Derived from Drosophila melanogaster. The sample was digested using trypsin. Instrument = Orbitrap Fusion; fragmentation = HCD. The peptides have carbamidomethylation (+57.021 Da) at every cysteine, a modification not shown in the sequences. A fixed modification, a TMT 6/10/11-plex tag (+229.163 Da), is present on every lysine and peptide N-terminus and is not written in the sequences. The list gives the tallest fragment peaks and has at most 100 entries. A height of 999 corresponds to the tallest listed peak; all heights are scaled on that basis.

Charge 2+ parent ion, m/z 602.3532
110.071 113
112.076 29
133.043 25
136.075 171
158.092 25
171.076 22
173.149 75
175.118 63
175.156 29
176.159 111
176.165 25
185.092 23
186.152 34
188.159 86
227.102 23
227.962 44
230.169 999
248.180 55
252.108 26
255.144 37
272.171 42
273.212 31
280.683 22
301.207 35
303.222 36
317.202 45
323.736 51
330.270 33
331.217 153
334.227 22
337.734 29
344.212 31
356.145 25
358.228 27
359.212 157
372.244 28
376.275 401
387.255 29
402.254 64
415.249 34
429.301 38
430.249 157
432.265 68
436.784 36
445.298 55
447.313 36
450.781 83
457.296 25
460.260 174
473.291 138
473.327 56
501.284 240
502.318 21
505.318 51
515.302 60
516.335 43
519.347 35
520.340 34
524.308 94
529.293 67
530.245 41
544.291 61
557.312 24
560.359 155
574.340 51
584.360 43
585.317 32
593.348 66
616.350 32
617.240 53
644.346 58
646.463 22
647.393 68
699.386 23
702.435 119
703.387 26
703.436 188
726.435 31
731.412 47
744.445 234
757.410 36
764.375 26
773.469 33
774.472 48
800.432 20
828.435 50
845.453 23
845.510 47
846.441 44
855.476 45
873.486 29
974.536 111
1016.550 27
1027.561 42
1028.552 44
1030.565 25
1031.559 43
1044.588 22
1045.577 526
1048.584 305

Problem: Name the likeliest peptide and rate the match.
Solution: TEPSPSK
Estimated confidence: 0.98

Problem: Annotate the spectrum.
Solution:
- 376.275: y(1)+
- 560.359: y(3)+
- 647.393: y(4)+
- 744.445: y(5)+
- 873.486: y(6)+
- 331.217: b(1)+
- 460.260: b(2)+
- 557.312: b(3)+
- 644.346: b(4)+
- 828.435: b(6)+
- 445.298: y(2)-H2O+
- 726.435: y(5)-H2O+
- 855.476: y(6)-H2O+
- 303.222: a(1)+
- 432.265: a(2)+
- 616.350: a(4)+
- 800.432: a(6)+
- 593.348: precursor-H2O++
- 230.169: whole tag

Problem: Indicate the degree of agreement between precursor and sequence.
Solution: The theoretical value, m/z 602.3529, yields a relative error of +0.5 ppm.

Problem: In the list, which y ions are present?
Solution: y1, y3, y4, y5 and y6.

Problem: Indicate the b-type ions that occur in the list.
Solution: b1, b2, b3, b4 and b6.